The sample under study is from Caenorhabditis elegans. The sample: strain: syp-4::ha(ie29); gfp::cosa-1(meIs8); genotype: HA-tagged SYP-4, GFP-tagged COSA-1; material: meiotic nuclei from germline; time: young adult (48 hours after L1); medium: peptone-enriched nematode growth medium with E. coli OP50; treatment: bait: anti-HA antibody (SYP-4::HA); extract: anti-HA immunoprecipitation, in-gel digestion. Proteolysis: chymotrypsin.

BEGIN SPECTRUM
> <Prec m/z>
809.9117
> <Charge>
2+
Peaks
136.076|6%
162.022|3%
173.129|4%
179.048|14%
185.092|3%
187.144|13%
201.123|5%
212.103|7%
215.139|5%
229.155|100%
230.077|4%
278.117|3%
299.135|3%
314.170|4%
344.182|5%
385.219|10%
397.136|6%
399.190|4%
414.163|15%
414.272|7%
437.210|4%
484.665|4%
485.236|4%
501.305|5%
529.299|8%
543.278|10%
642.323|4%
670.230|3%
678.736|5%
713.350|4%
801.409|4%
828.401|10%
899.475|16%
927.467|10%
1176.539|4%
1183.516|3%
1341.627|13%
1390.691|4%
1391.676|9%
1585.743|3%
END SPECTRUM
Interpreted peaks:
229.155 → y2
344.182 → y3
215.139 → b2
414.272 → b4
501.305 → b5
187.144 → a2
801.409 → p-NH3^2
173.129 → internal SL-CO
201.123 → internal SL
230.077 → internal ND
Candidate sequences:
1. TIKASLETTNDTDPL (confidence 0.90)
PTMs: none; Calculated monoisotopic mass: 1617.8097 Da; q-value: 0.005; Protein: PAT complex subunit CCDC47 (ccdc-47, Q23382); Residues: 214-228; Observed mass: 1617.809 Da; Termini: one end was not made by the enzyme; Residues the ladder does not order: T1-I2, K3-A4, L6-T12, P14-L15